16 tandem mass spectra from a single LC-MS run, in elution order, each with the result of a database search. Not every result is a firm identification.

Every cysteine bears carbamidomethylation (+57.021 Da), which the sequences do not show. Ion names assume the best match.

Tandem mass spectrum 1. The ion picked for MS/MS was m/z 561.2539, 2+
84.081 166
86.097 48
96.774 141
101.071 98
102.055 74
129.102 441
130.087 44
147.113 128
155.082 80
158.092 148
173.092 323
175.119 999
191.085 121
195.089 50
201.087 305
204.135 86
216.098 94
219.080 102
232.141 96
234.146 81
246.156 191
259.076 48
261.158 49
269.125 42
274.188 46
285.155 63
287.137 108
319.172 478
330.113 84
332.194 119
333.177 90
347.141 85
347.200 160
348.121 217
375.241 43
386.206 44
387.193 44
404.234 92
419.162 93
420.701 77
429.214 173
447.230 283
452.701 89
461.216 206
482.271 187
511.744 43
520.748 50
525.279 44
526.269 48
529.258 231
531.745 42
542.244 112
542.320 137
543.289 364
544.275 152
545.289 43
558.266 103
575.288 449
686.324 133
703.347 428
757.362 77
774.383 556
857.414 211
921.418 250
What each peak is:
y(1): 175.119
y(3): 319.172
y(4): 447.230
y(5): 575.288
y(6): 703.347
y(7): 774.383
y(8): 921.418
y(8)^2: 461.216
b(2): 201.087
b(3): 348.121
b(4): 419.162
y(1)-17: 158.092
y(5)-17: 558.266
y(6)-17: 686.324
y(7)-17: 757.362
y(8)-64^2: 429.214
y(8)-17^2: 452.701
b(3)-18: 330.113
a(2): 173.092
precursor-64^2: 529.258
M(ox)A-28 internal: 191.085
M(ox)A internal: 219.080
Imm-Q: 101.071
Imm-E: 102.055
Assignment: AEM(ox)AQQQGSR (prob. 99%)

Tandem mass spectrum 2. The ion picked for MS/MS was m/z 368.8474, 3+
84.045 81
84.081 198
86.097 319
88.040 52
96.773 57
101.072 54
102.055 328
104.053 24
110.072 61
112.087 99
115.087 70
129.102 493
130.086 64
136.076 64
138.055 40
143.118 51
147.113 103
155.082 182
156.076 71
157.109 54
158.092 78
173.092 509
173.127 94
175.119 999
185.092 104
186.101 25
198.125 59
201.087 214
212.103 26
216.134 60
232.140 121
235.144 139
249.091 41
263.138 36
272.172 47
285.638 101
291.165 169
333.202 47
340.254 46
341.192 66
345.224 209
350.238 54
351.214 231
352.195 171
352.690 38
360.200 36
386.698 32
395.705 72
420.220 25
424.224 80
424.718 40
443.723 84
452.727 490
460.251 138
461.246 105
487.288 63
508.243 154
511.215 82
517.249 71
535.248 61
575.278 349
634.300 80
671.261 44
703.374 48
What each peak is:
y(1): 175.119
y(2): 232.140
y(3): 345.224
y(4): 460.251
y(5): 575.278
y(6): 703.374
y(7)^2: 395.705
y(9)^2: 452.727
y(10)^2: 517.249
b(2): 201.087
y(1)-18: 157.109
y(1)-17: 158.092
y(7)-18^2: 386.698
y(9)-18^2: 443.723
y(10)-18^2: 508.243
a(2): 173.092
SK-18 internal: 198.125
SK internal: 216.134
Imm-E-18: 84.045
Imm-K-17: 84.081
Imm-L/I: 86.097
Imm-D: 88.040
Imm-E: 102.055
Imm-R-17: 112.087
Assignment: AEGGSKDDLGR (prob. 99%)

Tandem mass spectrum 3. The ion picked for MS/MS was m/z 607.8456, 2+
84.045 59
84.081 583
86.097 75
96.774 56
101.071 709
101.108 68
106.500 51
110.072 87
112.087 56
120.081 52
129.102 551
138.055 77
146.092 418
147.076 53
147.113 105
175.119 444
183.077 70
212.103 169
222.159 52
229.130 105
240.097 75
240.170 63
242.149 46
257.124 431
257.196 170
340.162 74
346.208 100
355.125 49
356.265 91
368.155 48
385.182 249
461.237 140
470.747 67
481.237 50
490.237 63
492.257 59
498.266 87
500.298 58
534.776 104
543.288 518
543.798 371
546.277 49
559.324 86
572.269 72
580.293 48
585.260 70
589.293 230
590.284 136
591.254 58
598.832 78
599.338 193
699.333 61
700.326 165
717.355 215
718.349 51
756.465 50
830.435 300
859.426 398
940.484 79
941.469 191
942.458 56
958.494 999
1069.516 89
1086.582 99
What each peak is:
y(1): 175.119
y(5): 559.324
y(8): 859.426
y(9): 958.494
y(10): 1086.582
y(10)^2: 543.798
b(2): 257.196
b(3): 356.265
y(9)-18: 940.484
y(9)-17: 941.469
y(9)-18^2: 470.747
b(2)-17: 240.170
a(1): 101.108
precursor-17^2: 599.338
Imm-E-18: 84.045
Imm-K-17: 84.081
Imm-L/I: 86.097
Imm-R-17: 112.087
Assignment: KKVGNEALAER (prob. 99%)

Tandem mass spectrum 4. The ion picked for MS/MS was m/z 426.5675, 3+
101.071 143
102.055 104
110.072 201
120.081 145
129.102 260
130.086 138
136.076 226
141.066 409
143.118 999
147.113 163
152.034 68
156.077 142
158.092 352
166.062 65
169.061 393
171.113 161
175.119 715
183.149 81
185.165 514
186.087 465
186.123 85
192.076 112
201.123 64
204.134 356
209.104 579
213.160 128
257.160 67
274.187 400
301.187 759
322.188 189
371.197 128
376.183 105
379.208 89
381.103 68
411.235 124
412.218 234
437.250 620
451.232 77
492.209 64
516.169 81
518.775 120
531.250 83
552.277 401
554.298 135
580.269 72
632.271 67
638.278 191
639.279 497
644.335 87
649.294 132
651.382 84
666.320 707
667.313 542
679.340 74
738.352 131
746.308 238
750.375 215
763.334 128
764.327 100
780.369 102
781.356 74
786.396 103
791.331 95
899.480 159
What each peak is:
y(1): 147.113
y(2): 204.134
y(3): 301.187
y(7): 786.396
y(8): 899.480
y(9)^2: 518.775
y(10)^2: 554.298
b(2): 171.113
b(4): 379.208
b(7): 750.375
y(1)-18: 129.102
y(1)-17: 130.086
y(2)-18: 186.123
y(4)-18: 411.235
y(4)-17: 412.218
a(2): 143.118
IAH internal: 322.188
AHIE internal: 451.232
Imm-Q: 101.071
Imm-E: 102.055
Imm-H: 110.072
Assignment: GIAHIEEVQPGK (prob. 99%)

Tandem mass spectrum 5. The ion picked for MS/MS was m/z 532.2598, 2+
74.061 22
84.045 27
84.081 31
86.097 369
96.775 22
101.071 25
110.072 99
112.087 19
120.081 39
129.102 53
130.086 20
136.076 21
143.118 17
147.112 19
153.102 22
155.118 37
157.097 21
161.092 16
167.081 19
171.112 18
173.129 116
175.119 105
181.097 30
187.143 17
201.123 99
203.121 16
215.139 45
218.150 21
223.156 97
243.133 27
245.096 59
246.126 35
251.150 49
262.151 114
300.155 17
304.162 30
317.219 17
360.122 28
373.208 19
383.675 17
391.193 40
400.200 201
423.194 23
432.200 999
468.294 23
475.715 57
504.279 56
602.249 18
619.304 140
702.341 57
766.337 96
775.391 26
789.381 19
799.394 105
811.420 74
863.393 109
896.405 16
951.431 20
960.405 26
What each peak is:
y(1): 175.119
y(2): 262.151
y(3): 391.193
y(4): 504.279
y(5): 619.304
y(6): 766.337
y(6)^2: 383.675
y(7): 863.393
y(7)^2: 432.200
y(8)^2: 475.715
b(2): 201.123
y(6)-64: 702.341
y(7)-64: 799.394
y(7)-64^2: 400.200
y(7)-18^2: 423.194
a(2): 173.129
LE-28 internal: 215.139
LE internal: 243.133
PM(ox) internal: 245.096
PM(ox)D internal: 360.122
PM(ox)DLE internal: 602.249
Imm-E-18: 84.045
Imm-L/I: 86.097
Imm-R-17: 112.087
Assignment: LSPM(ox)DLESR (prob. 80%); alternatively LSPM(ox)DIESR (prob. 15%)

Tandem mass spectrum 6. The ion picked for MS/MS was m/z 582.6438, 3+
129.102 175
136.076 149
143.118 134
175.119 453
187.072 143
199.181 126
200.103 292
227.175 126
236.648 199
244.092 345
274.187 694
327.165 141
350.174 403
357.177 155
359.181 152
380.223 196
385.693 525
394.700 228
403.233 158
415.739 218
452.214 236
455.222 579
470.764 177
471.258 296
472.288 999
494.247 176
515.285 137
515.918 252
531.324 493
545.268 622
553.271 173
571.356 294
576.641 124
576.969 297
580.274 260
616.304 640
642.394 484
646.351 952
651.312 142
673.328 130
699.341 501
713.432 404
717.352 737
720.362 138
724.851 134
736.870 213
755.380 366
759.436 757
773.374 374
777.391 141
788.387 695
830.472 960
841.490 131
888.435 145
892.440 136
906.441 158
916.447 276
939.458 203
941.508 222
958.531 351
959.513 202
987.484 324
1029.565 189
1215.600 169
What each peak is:
y(1): 175.119
y(2): 274.187
y(3): 403.233
y(4): 531.324
y(5): 646.351
y(6): 759.436
y(6)^2: 380.223
y(7): 830.472
y(7)^2: 415.739
y(8): 958.531
y(9): 1029.565
y(9)^2: 515.285
b(5): 545.268
b(6): 616.304
b(7): 717.352
b(7)^2: 359.181
b(8): 788.387
b(8)^2: 394.700
b(9): 916.447
b(10): 987.484
b(10)^2: 494.247
b(12): 1215.600
b(14)^2: 736.870
y(8)-17: 941.508
y(8)-18^2: 470.764
y(8)-17^2: 471.258
b(7)-18: 699.341
b(7)-18^2: 350.174
b(8)-18^2: 385.693
precursor-18^3: 576.641
precursor-17^3: 576.969
DA internal: 187.072
AQ internal: 200.103
Assignment: RSVSDATAQAIDKEVR (prob. 99%)

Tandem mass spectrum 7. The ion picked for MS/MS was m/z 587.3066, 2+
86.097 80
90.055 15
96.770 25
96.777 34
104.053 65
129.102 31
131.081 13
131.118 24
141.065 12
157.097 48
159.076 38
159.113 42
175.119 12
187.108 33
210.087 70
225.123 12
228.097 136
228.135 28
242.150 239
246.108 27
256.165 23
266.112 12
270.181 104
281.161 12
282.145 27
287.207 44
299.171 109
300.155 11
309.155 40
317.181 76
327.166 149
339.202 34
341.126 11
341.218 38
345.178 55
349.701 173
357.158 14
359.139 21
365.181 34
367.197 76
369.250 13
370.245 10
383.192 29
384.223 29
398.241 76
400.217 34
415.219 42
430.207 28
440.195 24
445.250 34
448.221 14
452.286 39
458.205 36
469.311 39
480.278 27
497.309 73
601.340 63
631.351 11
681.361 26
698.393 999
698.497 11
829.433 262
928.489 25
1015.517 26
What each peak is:
y(1): 175.119
y(4): 445.250
y(6): 601.340
y(7): 698.393
y(7)^2: 349.701
y(8): 829.433
y(8)^2: 415.219
y(9): 928.489
b(2): 159.076
b(3): 246.108
b(4): 345.178
y(7)-17: 681.361
b(2)-18: 141.065
b(3)-18: 228.097
b(4)-18: 327.166
b(5)-18: 458.205
a(2): 131.081
a(4): 317.181
GV-28 internal: 129.102
GV internal: 157.097
SV-28 internal: 159.113
SV internal: 187.108
Imm-M: 104.053
Assignment: GTSVMPGVNVGR (prob. 99%)

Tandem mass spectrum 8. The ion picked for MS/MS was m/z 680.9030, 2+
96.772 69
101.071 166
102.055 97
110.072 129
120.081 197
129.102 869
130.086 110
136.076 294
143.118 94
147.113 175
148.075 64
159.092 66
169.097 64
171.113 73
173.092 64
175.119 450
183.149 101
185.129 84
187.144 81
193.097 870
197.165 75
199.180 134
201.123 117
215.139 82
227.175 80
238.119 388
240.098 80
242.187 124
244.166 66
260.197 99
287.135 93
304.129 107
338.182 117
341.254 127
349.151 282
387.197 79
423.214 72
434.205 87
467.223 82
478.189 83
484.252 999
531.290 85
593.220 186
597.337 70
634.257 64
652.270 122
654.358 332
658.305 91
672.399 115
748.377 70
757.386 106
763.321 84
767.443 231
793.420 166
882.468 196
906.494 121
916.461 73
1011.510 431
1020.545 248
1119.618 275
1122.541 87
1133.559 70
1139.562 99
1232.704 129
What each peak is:
y(1): 147.113
y(2): 260.197
y(6): 793.420
y(7): 906.494
y(8): 1020.545
y(9): 1119.618
y(10): 1232.704
b(2): 242.187
b(3): 341.254
y(1)-18: 129.102
y(1)-17: 130.086
Imm-Q: 101.071
Imm-Y: 136.076
Assignment: KLVNLNYQQLK (prob. 99%)

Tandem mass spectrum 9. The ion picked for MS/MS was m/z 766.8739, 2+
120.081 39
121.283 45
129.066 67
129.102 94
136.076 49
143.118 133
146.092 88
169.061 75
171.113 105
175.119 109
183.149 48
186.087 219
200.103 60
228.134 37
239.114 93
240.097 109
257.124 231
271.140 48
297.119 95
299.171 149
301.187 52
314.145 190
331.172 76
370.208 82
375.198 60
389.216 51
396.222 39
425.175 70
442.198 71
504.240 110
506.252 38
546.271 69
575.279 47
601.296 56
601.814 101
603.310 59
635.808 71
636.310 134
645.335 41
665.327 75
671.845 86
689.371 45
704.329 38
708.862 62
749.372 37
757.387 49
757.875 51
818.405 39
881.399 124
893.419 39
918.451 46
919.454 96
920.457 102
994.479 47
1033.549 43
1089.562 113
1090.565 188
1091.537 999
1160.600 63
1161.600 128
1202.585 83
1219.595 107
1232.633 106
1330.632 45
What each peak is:
y(1): 175.119
y(3): 375.198
y(4): 504.240
y(5): 603.310
y(7): 881.399
y(8): 994.479
y(9): 1091.537
y(9)^2: 546.271
y(10): 1219.595
b(2): 186.087
b(3): 314.145
y(10)-18^2: 601.296
y(11)-17: 1330.632
y(11)-18^2: 665.327
b(2)-17: 169.061
b(3)-17: 297.119
b(4)-17: 425.175
QQ internal: 257.124
Imm-Y: 136.076
Assignment: GQQQPIDYVEAER (prob. 99%)

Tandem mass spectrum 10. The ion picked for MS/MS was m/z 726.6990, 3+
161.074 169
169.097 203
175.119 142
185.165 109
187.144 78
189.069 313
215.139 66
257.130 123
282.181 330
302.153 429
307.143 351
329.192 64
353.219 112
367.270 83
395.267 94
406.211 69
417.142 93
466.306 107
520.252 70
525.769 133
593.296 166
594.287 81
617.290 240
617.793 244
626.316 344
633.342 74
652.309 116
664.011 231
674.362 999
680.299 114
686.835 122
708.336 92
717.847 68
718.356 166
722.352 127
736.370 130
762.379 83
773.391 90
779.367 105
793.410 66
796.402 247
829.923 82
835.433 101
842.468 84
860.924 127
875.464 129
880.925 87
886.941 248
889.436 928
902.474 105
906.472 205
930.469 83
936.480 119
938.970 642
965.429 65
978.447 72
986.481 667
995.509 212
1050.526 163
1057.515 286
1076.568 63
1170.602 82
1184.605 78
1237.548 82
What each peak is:
y(2): 307.143
y(3): 406.211
y(4): 520.252
y(5): 633.342
y(6): 762.379
y(7): 875.464
y(10): 1184.605
y(13)^2: 796.402
y(14)^2: 860.924
y(15)^2: 889.436
y(16)^2: 938.970
y(16)^3: 626.316
y(17)^2: 995.509
y(17)^3: 664.011
b(2): 189.069
b(3): 302.153
b(12)^2: 652.309
b(15)^2: 829.923
b(16)^2: 886.941
b(17)^2: 936.480
y(15)-17^2: 880.925
a(2): 161.074
Assignment: GMIVGEHNRPPDLELNVCK (prob. 99%)

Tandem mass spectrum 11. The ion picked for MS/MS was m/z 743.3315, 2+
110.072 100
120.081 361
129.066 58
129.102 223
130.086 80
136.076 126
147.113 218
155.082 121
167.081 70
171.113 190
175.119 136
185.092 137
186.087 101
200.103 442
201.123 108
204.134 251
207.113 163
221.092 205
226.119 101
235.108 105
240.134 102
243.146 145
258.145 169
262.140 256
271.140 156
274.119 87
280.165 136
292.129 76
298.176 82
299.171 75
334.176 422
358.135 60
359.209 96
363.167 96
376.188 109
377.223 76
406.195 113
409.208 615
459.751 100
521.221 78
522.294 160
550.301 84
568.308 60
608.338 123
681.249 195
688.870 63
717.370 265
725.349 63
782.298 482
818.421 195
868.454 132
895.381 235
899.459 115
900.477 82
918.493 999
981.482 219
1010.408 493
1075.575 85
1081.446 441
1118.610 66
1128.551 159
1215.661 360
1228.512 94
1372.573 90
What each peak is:
y(1): 147.113
y(2): 204.134
y(4): 406.195
y(5): 521.221
y(6): 681.249
y(7): 782.298
y(8): 895.381
y(9): 1010.408
y(10): 1081.446
y(11): 1228.512
y(13): 1372.573
b(2): 171.113
b(3): 258.145
y(1)-18: 129.102
y(1)-17: 130.086
b(3)-18: 240.134
GSF-18 internal: 274.119
GSF internal: 292.129
GSFA internal: 363.167
Imm-F: 120.081
Assignment: LGSFADLTCDSDGK (prob. 99%)

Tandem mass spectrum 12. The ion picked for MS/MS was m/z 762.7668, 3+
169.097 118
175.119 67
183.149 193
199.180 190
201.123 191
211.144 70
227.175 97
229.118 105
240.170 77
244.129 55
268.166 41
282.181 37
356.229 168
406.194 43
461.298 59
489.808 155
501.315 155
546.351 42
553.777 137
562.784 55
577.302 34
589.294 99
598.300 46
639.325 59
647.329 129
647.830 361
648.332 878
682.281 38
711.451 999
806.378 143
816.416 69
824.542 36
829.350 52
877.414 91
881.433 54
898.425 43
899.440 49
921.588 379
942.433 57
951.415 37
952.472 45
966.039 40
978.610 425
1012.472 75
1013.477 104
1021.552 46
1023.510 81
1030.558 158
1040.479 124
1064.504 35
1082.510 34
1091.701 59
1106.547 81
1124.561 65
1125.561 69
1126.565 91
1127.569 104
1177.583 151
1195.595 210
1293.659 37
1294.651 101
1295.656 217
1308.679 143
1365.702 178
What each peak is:
y(1): 175.119
y(4): 501.315
y(6): 711.451
y(6)^2: 356.229
y(7): 824.542
y(8): 921.588
y(8)^2: 461.298
y(9): 978.610
y(9)^2: 489.808
y(10): 1091.701
y(10)^2: 546.351
y(19)^2: 966.039
y(20)^2: 1030.558
b(2): 227.175
b(8): 881.433
b(9): 952.472
b(10): 1023.510
b(11): 1124.561
b(11)^2: 562.784
b(12): 1195.595
b(12)^2: 598.300
b(13): 1308.679
b(14): 1365.702
y(20)-18^2: 1021.552
b(11)-18: 1106.547
b(11)-18^2: 553.777
b(12)-18: 1177.583
b(12)-18^2: 589.294
a(2): 199.180
PI-28 internal: 183.149
PI internal: 211.144
TAA internal: 244.129
IGP internal: 268.166
b(11) isotope: 1125.561
b(11) 2nd isotope: 1126.565
b(11) 3rd isotope: 1127.569
Assignment: IIETADHTAATAIGPIPLPTKR (prob. 99%)

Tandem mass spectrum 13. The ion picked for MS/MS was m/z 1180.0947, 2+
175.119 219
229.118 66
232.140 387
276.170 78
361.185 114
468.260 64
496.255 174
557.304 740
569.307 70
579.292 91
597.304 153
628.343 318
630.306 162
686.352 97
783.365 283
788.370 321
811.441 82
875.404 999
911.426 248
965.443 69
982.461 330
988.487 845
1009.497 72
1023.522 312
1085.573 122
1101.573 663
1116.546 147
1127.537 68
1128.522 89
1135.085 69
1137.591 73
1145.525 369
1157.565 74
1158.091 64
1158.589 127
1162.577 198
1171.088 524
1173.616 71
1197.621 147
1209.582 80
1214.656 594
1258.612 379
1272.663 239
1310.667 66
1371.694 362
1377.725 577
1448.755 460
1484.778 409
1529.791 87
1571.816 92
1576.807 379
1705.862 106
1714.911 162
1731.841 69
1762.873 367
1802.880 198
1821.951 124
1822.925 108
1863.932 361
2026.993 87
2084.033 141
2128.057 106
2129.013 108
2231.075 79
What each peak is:
y(1): 175.119
y(2): 232.140
y(3): 361.185
y(5): 557.304
y(6): 628.343
y(7): 788.370
y(8): 875.404
y(9): 988.487
y(10): 1101.573
y(11): 1214.656
y(12): 1377.725
y(13): 1448.755
y(14): 1576.807
y(15): 1705.862
y(16): 1762.873
y(17): 1863.932
y(18): 2026.993
y(19): 2084.033
y(20): 2231.075
b(2): 276.170
b(4): 496.255
b(5): 597.304
b(7): 783.365
b(8): 911.426
b(9): 982.461
b(10): 1145.525
b(11): 1258.612
b(12): 1371.694
b(12)^2: 686.352
b(13): 1484.778
b(14): 1571.816
b(15): 1731.841
b(16): 1802.880
b(19): 2128.057
y(11)-17: 1197.621
b(5)-18: 579.292
b(9)-17: 965.443
a(4): 468.260
a(5): 569.307
precursor-18^2: 1171.088
VE internal: 229.118
Assignment: KFGYTGEQAYLLLSCAPVEGR (prob. 99%)

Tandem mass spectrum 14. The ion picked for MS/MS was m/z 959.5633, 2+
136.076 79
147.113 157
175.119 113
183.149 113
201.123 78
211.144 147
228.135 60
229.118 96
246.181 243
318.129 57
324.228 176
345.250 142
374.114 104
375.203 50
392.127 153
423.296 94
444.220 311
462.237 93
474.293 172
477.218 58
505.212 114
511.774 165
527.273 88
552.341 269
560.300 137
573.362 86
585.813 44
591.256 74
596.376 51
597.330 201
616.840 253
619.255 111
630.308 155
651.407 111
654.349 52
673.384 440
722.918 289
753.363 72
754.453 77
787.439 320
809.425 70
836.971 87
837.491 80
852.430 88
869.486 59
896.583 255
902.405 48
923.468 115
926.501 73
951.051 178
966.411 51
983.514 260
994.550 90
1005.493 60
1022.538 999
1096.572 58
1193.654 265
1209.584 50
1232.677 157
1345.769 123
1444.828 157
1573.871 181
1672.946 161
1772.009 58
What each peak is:
y(1): 147.113
y(2): 246.181
y(3): 345.250
y(4): 474.293
y(5): 573.362
b(4): 527.273
b(6): 753.363
b(11): 1232.677
b(11)^2: 616.840
b(12): 1345.769
b(12)^2: 673.384
b(13): 1444.828
b(13)^2: 722.918
b(14): 1573.871
b(14)^2: 787.439
b(15): 1672.946
b(15)^2: 836.971
b(16): 1772.009
precursor-17^2: 951.051
Assignment: RQNQPEIAVPVLVEVVK (prob. 99%)

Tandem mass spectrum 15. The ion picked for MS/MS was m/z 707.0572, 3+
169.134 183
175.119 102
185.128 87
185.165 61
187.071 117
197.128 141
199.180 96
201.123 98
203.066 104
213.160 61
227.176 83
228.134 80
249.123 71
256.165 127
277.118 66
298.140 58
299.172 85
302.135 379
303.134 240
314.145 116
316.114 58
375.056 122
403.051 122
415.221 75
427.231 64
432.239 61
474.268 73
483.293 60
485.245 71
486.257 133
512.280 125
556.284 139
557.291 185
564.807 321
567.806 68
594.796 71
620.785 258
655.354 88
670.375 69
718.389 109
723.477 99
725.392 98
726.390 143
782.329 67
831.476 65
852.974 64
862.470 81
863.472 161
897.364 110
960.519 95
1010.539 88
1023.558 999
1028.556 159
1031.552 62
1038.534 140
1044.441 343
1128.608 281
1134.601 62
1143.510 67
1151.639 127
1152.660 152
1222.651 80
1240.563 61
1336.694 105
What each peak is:
y(5): 485.245
y(6): 556.284
y(7): 655.354
y(8): 726.390
y(11): 1023.558
y(11)^2: 512.280
y(13): 1222.651
y(14): 1336.694
y(15)^2: 725.392
y(18)^2: 852.974
b(2): 203.066
b(3): 302.135
b(4): 415.221
b(5): 486.257
b(6): 557.291
b(7): 670.375
y(12)-17: 1134.601
y(12)-17^2: 567.806
VAG internal: 228.134
LAA internal: 256.165
INA internal: 299.172
NAQ internal: 314.145
INAQ internal: 427.231
Assignment: SDVLAALINAQPSIAVAGSHGK (prob. 99%)

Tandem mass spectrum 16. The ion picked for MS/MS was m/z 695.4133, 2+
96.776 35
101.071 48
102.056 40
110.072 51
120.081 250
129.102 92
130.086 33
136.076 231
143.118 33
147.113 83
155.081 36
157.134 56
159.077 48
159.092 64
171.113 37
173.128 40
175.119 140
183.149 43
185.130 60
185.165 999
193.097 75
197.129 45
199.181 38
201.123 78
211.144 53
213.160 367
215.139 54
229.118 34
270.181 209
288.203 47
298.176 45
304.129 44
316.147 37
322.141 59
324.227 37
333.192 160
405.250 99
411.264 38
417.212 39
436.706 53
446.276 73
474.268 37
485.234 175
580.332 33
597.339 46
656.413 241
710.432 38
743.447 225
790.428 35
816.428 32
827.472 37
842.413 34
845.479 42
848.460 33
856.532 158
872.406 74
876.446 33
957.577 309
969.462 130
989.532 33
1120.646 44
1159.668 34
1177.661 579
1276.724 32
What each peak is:
y(1): 147.113
y(2): 333.192
y(3): 446.276
y(5): 656.413
y(6): 743.447
y(7): 856.532
y(8): 957.577
y(9): 1120.646
y(10): 1177.661
y(11): 1276.724
b(2): 213.160
b(3): 270.181
y(1)-18: 129.102
y(1)-17: 130.086
y(10)-18^2: 580.332
a(2): 185.165
LS-28 internal: 173.128
PL-28 internal: 183.149
TL-18 internal: 197.129
LS internal: 201.123
PL internal: 211.144
TL internal: 215.139
LSP internal: 298.176
GYT-18 internal: 304.129
GYT internal: 322.141
PLL internal: 324.227
LSPL internal: 411.264
Imm-Y: 136.076
Imm-W: 159.092
Assignment: LVGYTLSPLLWK (prob. 99%)

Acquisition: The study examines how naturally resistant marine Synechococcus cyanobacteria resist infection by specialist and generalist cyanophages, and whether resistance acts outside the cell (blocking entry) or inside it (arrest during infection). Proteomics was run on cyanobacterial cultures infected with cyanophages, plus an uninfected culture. Sample conditions: organism: Synechococcus; treatment: cyanophage infection. The proteins were cleaved with trypsin. Measured on Q Exactive (HCD).